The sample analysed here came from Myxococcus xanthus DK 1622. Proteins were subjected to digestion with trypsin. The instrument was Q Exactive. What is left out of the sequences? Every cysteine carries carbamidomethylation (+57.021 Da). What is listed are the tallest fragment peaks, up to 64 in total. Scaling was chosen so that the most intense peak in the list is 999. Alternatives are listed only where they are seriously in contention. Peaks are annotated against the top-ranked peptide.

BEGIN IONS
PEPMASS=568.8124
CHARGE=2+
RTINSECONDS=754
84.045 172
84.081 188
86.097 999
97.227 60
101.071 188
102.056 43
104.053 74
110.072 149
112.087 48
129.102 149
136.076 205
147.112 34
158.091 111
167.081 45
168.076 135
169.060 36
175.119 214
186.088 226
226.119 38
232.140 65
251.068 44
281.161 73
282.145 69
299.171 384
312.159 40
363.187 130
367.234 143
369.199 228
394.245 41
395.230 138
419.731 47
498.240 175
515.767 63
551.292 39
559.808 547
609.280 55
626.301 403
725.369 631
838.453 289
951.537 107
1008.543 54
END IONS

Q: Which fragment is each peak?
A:
84.045  imm E-H2O
86.097  imm L/I
101.071  a(1)
102.056  imm E
110.072  imm H
112.087  imm R-NH3
158.091  a(2)
168.076  b(2)-H2O
169.060  b(2)-NH3
175.119  y(1)
186.088  b(2)
232.140  y(2)
281.161  b(3)-H2O
282.145  b(3)-NH3
299.171  b(3)
363.187  y(6)(2+)
369.199  y(3)
394.245  b(4)-H2O
395.230  b(4)-NH3
419.731  y(7)(2+)
498.240  y(4)
559.808  precursor-H2O(2+)
609.280  y(5)-NH3
626.301  y(5)
725.369  y(6)
838.453  y(7)
951.537  y(8)

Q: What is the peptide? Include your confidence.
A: QGLIVQEHGR
Est. probability: 99%
Next best: none found

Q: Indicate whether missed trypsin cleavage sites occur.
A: No site was missed.